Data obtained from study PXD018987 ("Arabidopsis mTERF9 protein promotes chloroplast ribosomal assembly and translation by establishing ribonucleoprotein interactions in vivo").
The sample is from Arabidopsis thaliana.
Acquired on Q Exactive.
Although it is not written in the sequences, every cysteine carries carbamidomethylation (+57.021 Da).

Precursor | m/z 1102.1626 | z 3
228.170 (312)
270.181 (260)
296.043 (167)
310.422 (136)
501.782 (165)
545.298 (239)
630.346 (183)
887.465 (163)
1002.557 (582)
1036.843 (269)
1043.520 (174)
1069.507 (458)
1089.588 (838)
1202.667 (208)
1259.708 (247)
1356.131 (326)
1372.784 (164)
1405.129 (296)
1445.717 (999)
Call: unassigned